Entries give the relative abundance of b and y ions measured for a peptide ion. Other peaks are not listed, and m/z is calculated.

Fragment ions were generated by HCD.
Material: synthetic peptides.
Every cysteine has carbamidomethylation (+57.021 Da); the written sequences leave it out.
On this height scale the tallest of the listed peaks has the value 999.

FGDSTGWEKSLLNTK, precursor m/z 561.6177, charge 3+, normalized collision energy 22
147.113 52 y1
205.097 215 b2
320.124 92 b3
362.203 21 y3
402.253 25 y7²⁺
466.774 18 y8²⁺
475.287 33 y4
559.814 17 y9²⁺
588.325 67 y10²⁺
638.848 132 y11²⁺
675.404 40 y6
682.364 242 y12²⁺
739.878 685 y13²⁺
768.389 999 y14²⁺

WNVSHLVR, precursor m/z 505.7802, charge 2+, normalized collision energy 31
175.119 341 y1
262.669 59 y4²⁺
274.187 137 y2
301.130 539 b2
306.185 89 y5²⁺
355.719 113 y6²⁺
387.271 196 y3
400.198 69 b3
412.741 187 y7²⁺
487.230 190 b4
524.330 302 y4
611.362 999 y5
624.289 17 b5
710.431 829 y6
737.373 28 b6
824.474 682 y7
836.441 127 b7

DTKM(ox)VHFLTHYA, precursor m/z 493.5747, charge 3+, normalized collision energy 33
173.092 22 b3²⁺
217.082 210 b2
253.118 999 y2
345.177 83 b3
364.673 233 b6²⁺
376.192 49 y6²⁺
390.177 245 y3
438.208 110 b7²⁺
444.722 154 y7²⁺
491.225 158 y4
492.212 49 b4
494.256 116 y8²⁺
494.750 77 b8²⁺
545.273 71 b9²⁺
604.309 127 y5
613.803 146 b10²⁺
631.821 149 y10²⁺
682.345 32 y11²⁺
728.340 68 b6
751.377 156 y6
875.408 22 b7
888.436 46 y7
987.505 12 y8
988.492 35 b8
1089.540 55 b9

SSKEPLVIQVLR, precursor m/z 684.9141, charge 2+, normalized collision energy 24
175.119 18 y1
288.203 15 y2
303.166 157 b3
387.271 9 y3
432.209 519 b4
469.313 26 y8²⁺
515.330 31 y4
529.262 7 b5
597.882 182 y10²⁺
628.414 99 y5
641.398 28 y11²⁺
642.346 19 b6
727.482 45 y6
741.414 53 b7
840.567 25 y7
854.498 33 b8
937.619 999 y8
1066.662 227 y9
1194.709 19 b11

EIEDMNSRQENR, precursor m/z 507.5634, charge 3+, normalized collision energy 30
175.119 49 y1
243.134 33 b2
289.162 72 y2
351.686 34 y5²⁺
395.202 130 y6²⁺
418.204 12 y3
452.223 254 y7²⁺
517.743 378 y8²⁺
546.263 39 y4
575.257 649 y9²⁺
639.778 999 y10²⁺
696.320 37 y11²⁺